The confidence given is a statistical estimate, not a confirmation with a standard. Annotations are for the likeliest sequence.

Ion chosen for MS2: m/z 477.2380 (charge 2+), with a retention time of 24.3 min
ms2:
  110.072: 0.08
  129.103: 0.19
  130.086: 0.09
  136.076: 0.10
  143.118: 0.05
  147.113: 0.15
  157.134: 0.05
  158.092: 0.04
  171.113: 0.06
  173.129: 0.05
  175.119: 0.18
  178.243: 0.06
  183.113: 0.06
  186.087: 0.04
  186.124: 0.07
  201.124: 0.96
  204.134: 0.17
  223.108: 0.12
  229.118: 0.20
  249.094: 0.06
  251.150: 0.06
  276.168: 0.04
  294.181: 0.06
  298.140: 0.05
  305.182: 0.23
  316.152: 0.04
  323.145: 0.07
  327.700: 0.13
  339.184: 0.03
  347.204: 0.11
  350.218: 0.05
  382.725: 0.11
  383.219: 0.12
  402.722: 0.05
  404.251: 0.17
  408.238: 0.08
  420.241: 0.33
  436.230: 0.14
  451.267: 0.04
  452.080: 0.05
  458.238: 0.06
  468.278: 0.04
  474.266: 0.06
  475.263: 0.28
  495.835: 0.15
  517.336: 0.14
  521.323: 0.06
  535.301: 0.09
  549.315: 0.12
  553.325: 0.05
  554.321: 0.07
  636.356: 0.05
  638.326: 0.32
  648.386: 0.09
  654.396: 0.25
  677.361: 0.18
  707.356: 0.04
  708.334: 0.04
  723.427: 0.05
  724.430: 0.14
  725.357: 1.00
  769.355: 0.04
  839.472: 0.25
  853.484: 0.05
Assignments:
y1 +R: 175.119
y2 +T: 276.168
y3 +A: 347.204
y4 +Q: 475.263
y5 +Y: 638.326
y6 +S: 725.357
b2 +DL: 229.118
b3 +S: 316.152
y1-NH3: 158.092
y4-NH3: 458.238
y6-NH3: 708.334
b3-H2O: 298.140
a2: 201.124
imm Y: 136.076
ID: DLSYQATR (prob. 99%)
PTMs: none
Calculated monoisotopic mass: 952.4614 Da
Backbone bonds with an ion: 6 of 7
Source protein: Xylose isomerase (Moth_2026, Q2RGW7)
Residues: 3-10
Observed mass: 952.461 Da
Stretches of unproven order: D1-L2

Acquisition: The material is from Moorella thermoacetica ATCC 39073. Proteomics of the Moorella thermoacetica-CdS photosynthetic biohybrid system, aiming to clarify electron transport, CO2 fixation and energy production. Recorded for this sample: strain: ATCC 39073. Peptides were generated by digestion with trypsin. Note that the data were acquired on Orbitrap Fusion Lumos with HCD fragmentation.